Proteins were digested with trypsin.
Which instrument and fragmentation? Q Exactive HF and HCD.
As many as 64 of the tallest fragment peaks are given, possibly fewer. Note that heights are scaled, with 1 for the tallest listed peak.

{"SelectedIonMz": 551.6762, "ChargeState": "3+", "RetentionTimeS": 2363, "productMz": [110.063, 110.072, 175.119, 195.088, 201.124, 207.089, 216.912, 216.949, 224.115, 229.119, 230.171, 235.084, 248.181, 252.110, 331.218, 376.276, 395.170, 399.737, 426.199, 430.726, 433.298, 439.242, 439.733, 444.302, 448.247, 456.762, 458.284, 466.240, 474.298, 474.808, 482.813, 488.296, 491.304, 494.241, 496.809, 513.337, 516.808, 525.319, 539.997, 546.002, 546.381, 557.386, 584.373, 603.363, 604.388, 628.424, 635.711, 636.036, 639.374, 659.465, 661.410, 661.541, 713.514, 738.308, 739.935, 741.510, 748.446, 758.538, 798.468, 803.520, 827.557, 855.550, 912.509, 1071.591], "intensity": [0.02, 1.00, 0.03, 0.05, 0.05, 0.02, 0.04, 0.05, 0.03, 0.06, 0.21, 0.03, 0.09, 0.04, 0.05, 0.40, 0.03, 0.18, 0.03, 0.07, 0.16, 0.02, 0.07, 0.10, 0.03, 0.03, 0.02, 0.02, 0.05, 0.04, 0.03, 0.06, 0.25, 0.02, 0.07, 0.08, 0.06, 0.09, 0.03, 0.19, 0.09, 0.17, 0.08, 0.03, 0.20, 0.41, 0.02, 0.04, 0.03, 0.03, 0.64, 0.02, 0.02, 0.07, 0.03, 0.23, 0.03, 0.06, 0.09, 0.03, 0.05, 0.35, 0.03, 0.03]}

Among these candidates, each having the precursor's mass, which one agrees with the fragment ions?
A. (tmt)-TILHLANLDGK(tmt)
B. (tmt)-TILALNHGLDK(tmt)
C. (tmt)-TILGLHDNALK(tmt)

Answer B: (tmt)-TILALNHGLDK(tmt). Series b and y, matched ions: 8 for A, 17 for B and 5 for C.

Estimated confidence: 0.99
Labelled peaks: {"y1 +K(tmt)": 376.276, "y2 +D": 491.304, "y3 +L": 604.388, "y4 +G": 661.410, "y5 +H": 798.468, "y5++": 399.737, "y6 +N": 912.509, "y6++": 456.762, "b1 +(tmt)-T": 331.218, "b2 +I": 444.302, "b3 +L": 557.386, "b4 +A": 628.424, "b5 +L": 741.510, "b6 +N": 855.550, "b7++ +H": 496.809, "b8++ +G": 525.319, "b10++ +LD": 639.374, "y6-NH3++": 448.247, "b7-NH3++": 488.296, "b8-NH3++": 516.808, "a5": 713.514, "a6": 827.557, "p-NH3+++": 546.002, "int. HG": 195.088, "int. LD-CO": 201.124, "int. NH-CO": 224.115, "int. LD": 229.119, "int. NH": 252.110, "Imm-H": 110.072, "cleaved tag": 230.171}